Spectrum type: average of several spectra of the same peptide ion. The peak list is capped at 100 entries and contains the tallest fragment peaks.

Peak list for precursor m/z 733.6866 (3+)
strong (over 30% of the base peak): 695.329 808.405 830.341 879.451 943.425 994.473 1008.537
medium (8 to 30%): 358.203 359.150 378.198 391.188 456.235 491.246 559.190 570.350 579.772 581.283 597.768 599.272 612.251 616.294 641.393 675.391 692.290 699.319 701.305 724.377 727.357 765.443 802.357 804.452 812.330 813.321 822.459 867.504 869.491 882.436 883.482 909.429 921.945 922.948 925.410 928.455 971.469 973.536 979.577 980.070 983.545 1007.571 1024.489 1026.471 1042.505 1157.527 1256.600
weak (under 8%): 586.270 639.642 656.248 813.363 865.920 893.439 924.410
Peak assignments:
m/z 581.28: y5
m/z 695.33: y6 +N
m/z 808.41: y7 +I
m/z 879.45: y8 +A
m/z 994.47: y9 +D
m/z 1157.53: y10 +Y
m/z 1256.60: y11 +V
m/z 701.31: b7
m/z 830.34: b8 +E
m/z 943.43: b9 +L
m/z 1042.51: b10 +V
m/z 812.33: b8-18
m/z 813.32: b8-17
m/z 925.41: b9-18
m/z 1024.49: b10-18
m/z 802.36: a8
m/z 456.24: internal-NELV
m/z 491.25: internal-LVYD
Top hit: ASIDEANELVYDAINN[+0.9840]GVYK, 90%
Mods: deamidation on N16 | Theoretical neutral mass: 2198.0379 Da | Intensity explained: 45%

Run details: Sample organism: Zea mays. Fragmented using CID.